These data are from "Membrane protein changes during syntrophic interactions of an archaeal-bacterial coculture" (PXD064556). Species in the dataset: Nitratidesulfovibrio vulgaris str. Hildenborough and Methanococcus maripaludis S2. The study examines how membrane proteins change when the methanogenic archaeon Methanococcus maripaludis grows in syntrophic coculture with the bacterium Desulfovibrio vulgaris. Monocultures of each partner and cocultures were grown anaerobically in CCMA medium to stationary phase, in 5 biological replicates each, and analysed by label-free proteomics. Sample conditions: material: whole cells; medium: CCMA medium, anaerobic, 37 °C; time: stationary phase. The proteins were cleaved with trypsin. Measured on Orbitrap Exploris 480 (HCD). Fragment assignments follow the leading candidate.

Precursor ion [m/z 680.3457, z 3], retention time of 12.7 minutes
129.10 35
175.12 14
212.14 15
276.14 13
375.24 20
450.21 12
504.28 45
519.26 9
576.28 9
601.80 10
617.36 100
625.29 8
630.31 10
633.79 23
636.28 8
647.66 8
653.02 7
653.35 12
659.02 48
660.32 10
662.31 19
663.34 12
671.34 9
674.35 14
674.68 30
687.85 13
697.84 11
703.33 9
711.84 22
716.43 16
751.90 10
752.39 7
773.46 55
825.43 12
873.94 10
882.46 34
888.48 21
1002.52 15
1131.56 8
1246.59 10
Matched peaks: 175.12 y1 +R; 375.24 y3 +IS; 504.28 y4 +E; 617.36 y5 +I; 716.43 y6 +V; 773.46 y7 +G; 888.48 y8 +D; 1002.52 y9 +N; 1131.56 y10 +E; 1246.59 y11 +D; 687.85 y12++ +K; 751.90 y13++ +K; 825.43 y14++ +F; 882.46 y15++ +N; 276.14 b2 +M[Oxidation]K; 519.26 b8++; 576.28 b9++ +N; 633.79 b10++ +D; 662.31 b11++ +G; 711.84 b12++ +V; 873.94 y15-NH3++; 212.14 b2-CH4SO; 703.33 b12-NH3++; 659.02 parent-CH4SO+++; 674.35 parent-H2O+++; 674.68 parent-NH3+++
Plausible peptides:
#1 M[Oxidation]KNFKKDENDGVIEISR	90%
Modified residues: oxidation on M1
Calculated monoisotopic mass: 2038.0153 Da
Intensity explained: 79%
Backbone bonds with an ion: 14 of 16
Protein's organism: Methanococcus maripaludis
Measured neutral mass: 2038.015 Da
Residues the ladder does not order: M1-K2, I15-S16